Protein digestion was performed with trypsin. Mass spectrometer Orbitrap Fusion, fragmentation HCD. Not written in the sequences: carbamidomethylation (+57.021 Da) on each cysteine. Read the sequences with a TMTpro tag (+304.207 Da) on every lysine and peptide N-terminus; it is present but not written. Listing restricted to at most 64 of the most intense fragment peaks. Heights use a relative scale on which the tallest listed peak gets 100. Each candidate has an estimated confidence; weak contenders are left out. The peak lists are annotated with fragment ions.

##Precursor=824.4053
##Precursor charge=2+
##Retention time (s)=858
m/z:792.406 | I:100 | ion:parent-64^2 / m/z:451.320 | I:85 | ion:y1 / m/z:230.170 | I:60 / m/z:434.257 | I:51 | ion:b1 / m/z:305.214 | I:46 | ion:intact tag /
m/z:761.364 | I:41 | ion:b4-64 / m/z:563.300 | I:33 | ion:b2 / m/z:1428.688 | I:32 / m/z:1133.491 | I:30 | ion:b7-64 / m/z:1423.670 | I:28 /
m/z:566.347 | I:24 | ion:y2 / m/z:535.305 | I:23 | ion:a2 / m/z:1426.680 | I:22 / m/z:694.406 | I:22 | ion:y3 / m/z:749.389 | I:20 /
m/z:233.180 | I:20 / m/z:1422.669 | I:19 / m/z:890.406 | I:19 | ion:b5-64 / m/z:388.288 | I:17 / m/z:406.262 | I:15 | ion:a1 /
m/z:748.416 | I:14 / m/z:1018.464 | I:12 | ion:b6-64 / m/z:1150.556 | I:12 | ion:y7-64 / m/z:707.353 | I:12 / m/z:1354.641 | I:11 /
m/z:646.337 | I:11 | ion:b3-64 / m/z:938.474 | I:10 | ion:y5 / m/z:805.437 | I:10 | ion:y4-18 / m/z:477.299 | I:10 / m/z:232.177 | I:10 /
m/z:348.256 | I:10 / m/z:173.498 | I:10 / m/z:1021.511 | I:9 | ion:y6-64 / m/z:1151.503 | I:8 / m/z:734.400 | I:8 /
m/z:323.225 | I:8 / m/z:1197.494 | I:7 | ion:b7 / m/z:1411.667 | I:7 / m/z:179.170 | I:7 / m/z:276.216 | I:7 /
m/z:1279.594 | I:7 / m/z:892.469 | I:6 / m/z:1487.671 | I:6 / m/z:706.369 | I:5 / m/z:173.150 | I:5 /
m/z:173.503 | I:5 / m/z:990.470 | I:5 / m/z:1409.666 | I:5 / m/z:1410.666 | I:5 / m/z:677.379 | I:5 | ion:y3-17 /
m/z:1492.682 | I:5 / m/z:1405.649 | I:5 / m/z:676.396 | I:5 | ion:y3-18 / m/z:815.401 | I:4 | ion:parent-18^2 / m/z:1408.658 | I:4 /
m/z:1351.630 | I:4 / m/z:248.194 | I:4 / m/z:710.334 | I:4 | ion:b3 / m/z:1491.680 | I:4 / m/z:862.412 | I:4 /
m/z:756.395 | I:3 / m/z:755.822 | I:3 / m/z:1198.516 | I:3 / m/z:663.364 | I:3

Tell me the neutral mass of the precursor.
The calculation (m/z − 1.00728) × 2 returns 1646.796 Da.

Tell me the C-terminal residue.
Lysine, written K.

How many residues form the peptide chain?
8 residues in total.

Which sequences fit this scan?
#1 EEM(+15.99)DEQDK (99%)

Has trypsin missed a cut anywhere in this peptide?
None present.

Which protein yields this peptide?
Thyroid hormone receptor-associated protein 3 (Thrap3, Q5M7V8), residues 425 to 432 (not unique: other genes encoding it, 1).